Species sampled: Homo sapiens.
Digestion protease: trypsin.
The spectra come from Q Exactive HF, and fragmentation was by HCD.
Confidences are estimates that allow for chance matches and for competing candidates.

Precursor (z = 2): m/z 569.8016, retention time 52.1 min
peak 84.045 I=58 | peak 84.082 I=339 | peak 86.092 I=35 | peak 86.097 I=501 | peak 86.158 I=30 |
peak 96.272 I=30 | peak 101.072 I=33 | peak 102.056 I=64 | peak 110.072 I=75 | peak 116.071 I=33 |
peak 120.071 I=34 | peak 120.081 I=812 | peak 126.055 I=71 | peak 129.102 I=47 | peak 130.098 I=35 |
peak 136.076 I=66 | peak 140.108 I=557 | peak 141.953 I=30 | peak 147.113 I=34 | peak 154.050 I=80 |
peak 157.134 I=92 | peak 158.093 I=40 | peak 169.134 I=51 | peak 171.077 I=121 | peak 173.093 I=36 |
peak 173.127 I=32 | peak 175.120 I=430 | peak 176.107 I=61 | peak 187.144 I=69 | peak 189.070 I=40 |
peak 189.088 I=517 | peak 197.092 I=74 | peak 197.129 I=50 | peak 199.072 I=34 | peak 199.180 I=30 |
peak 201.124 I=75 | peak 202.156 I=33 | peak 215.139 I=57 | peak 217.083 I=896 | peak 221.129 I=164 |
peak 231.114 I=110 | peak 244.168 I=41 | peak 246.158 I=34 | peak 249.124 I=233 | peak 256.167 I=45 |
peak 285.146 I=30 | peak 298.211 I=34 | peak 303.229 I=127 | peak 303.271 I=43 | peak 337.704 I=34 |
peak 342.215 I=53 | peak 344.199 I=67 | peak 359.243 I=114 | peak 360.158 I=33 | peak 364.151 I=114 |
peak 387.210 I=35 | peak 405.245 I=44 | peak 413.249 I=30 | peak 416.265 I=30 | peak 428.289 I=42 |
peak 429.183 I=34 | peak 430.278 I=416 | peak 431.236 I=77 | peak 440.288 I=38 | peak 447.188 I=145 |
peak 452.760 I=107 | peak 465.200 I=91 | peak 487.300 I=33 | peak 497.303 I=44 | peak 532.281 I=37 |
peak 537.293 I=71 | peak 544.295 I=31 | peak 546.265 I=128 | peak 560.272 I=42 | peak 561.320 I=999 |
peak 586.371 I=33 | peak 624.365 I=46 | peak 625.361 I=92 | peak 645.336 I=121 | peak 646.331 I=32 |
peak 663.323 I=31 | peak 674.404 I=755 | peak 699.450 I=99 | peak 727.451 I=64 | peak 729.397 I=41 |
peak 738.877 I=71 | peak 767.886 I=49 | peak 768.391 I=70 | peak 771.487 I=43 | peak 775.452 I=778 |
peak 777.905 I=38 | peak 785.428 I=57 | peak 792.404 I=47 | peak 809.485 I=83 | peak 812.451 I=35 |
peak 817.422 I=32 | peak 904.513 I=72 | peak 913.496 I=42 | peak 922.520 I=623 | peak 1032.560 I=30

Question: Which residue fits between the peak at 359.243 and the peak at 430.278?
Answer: A gap of 71.035 fits alanine (A), residue mass 71.037.

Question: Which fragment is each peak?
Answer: 175.120 (y1 +R), 359.243 (y2 +K[Propionyl]), 430.278 (y3 +A), 561.320 (y4 +M), 674.404 (y5 +L), 337.704 (y5^2), 775.452 (y6 +T), 922.520 (y7 +F), 217.083 (b2 +SE), 364.151 (b3 +F), 465.200 (b4 +T), 158.093 (y1-NH3), 342.215 (y2-NH3), 413.249 (y3-NH3), 544.295 (y4-NH3), 904.513 (y7-H2O), 452.760 (y7-H2O^2), 199.072 (b2-H2O), 447.188 (b4-H2O), 560.272 (b5-H2O), 189.088 (a2), 187.144 (internal TL-CO), 197.129 (internal TL-H2O), 215.139 (internal TL), 221.129 (internal FT-CO), 231.114 (internal FT-H2O), 249.124 (internal FT), 256.167 (internal AK[Propionyl]), 387.210 (internal MAK[Propionyl]), 84.045 (immonium E-H2O), 86.097 (immonium L/I), 102.056 (immonium E), 120.081 (immonium F)

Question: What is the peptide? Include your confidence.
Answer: SEFTLMAK[Propionyl]R 0.90

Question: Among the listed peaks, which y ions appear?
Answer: y1, y2, y3, y4, y5, y6 and y7.